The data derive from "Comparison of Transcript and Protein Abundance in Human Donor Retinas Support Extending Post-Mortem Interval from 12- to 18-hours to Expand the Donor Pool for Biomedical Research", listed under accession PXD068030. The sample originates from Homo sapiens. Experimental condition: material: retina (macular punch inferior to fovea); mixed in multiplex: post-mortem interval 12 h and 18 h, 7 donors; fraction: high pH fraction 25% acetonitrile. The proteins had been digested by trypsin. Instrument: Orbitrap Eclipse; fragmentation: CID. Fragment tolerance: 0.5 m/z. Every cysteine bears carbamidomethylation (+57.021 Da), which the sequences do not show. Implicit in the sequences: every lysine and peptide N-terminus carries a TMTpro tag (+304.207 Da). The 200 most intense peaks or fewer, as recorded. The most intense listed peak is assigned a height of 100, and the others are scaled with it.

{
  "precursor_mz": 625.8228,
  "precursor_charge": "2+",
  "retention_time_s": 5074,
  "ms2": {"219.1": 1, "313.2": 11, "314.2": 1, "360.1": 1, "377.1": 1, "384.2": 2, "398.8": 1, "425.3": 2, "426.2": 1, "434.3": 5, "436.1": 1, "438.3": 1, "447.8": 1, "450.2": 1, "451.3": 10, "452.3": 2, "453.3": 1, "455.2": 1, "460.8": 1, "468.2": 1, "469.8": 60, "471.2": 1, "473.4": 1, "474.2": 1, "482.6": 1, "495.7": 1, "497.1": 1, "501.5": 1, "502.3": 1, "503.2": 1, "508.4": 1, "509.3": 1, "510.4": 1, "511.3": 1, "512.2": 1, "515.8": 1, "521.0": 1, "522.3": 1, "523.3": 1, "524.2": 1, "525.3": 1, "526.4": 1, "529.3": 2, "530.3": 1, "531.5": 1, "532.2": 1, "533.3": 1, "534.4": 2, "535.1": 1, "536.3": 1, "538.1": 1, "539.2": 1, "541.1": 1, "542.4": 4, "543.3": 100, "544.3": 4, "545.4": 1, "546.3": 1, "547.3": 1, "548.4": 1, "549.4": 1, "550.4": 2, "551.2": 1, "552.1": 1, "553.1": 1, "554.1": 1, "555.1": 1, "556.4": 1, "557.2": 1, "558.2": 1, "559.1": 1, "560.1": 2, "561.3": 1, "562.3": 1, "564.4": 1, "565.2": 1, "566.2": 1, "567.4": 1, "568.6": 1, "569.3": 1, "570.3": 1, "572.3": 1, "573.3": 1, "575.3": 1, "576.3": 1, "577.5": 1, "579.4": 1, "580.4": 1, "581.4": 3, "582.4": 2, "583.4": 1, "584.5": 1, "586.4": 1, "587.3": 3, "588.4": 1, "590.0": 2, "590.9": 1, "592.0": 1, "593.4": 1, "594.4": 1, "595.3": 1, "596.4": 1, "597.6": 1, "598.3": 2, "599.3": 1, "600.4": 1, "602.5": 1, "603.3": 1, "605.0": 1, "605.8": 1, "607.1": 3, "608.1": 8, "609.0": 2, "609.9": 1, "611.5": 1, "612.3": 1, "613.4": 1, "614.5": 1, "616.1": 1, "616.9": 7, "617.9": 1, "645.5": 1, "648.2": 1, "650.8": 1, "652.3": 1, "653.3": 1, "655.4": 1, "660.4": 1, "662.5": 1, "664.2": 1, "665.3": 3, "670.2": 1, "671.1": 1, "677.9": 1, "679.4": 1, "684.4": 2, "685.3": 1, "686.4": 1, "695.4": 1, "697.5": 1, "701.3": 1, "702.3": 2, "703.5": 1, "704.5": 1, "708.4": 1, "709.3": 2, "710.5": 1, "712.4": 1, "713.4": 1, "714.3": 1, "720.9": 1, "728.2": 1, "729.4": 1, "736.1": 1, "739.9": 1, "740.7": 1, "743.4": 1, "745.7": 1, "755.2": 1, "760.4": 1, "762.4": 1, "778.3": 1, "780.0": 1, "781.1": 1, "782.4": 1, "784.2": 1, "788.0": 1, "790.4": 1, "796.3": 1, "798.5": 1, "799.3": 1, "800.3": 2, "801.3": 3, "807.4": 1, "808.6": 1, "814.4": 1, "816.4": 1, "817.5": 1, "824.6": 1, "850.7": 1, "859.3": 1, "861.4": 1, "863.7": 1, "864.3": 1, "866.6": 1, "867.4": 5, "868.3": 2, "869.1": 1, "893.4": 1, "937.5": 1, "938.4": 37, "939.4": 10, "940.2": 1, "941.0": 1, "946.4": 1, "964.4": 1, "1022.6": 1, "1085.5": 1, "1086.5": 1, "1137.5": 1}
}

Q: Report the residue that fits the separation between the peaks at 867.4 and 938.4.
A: gap=71.0; residue=alanine (A); residue mass=71.0

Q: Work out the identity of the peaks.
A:
313.2 y2+
542.4 y5+
581.4 b2+
616.9 p-H2O++
709.3 b3+
867.4 b5+
868.3 b5+ isotope
938.4 b6+
939.4 b6+ isotope

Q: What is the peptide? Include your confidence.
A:
- FEQSAAFF (confidence 0.99)